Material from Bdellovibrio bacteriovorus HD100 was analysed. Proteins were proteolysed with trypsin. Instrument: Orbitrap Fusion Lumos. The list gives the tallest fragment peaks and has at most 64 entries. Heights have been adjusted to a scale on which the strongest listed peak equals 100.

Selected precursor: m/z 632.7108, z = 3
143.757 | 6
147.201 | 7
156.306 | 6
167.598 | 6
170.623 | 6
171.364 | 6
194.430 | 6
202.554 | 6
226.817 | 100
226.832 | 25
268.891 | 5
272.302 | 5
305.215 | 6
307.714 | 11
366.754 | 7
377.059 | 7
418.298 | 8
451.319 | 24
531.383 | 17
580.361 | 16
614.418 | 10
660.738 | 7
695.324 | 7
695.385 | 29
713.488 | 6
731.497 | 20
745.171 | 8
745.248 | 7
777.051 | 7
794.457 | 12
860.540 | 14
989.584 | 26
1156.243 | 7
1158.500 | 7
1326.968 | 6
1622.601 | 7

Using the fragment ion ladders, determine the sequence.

The neutral mass calculated from the precursor m/z 632.7108 and charge 3+ is 1895.111 Da.

In the y series, reading runs from the C-terminus and begins at water plus a proton (19.018):
y1 451.319: +432.301 = K(+304.21)
y2 580.361: +129.042 = E
y3 695.385: +115.024 = D
y4 794.457: +99.072 = V
How far from the last y ion to MH+? 1101.66 = an unresolved gap

b series, read from the N-terminus, starting from a proton (1.007):
b1 418.298: +417.291 = L/I with the terminal +304.21
b2 531.383: +113.085 = L/I
b4 731.497: +200.114 = possibly L/I + S, or T + V
b5 860.540: +129.043 = E
b6 989.584: +129.044 = E

Given the precursor mass, the b ion at 989.584 and the y ion at 794.457 break bonds that are 113.08 apart: L/I

Putting the steps together: (+304.21)-LL<200.114>EELVDEK(+304.21). This is not a full sequence. L is written for L/I.

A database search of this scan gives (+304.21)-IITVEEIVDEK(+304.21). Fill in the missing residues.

TV weighs 200.116, for the gap of 200.114.
Calculated mass 1895.111 Da; observed 1895.111 Da.

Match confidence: very high
Marked peaks: 451.319: y1 | 580.361: y2 | 695.385: y3 | 794.457: y4 | 418.298: b1 | 531.383: b2 | 731.497: b4 | 860.540: b5 | 989.584: b6 | 614.418: b3-H2O | 713.488: b4-H2O | 305.215: whole tag